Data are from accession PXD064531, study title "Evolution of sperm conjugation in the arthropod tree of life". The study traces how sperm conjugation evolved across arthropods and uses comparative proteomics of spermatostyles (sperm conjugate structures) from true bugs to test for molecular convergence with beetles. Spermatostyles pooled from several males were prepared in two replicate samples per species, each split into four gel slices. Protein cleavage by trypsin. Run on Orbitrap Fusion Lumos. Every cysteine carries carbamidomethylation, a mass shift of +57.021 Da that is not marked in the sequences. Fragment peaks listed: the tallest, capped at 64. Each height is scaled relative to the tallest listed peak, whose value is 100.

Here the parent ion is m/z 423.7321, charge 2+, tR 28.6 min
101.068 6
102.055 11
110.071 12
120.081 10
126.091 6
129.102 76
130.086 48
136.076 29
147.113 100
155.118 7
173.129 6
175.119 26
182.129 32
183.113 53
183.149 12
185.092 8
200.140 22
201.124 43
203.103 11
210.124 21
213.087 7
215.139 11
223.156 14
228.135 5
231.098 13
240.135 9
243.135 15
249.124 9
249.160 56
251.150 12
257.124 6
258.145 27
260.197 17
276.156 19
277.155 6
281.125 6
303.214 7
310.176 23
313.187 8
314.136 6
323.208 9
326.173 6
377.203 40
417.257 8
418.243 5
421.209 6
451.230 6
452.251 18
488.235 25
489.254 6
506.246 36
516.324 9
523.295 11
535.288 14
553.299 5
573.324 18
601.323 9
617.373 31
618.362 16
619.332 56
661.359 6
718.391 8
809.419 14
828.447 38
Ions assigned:
- y1, 147.113
- y2, 276.156
- y3, 377.203
- y4, 506.246
- y5, 619.332
- y6, 718.391
- b2, 228.135
- y1-H2O, 129.102
- y1-NH3, 130.086
- y2-H2O, 258.145
- y4-H2O, 488.235
- y5-H2O, 601.323
- b2-H2O, 210.124
- b3-H2O, 323.208
- b4-H2O, 452.251
- b5-H2O, 553.299
- a2, 200.140
- imm E, 102.055
Likeliest peptide: QVLETEK (0.90); or QVIETEK (0.05)
The I/L forms fit the peaks equally well.
Chemical formula: C36H63N9O14
Calculated monoisotopic mass: 845.4494 Da
Precursor error: +0.2 ppm
Intensity explained: 44%
Precursor neutral mass: 845.450 Da
Order taken from the database: none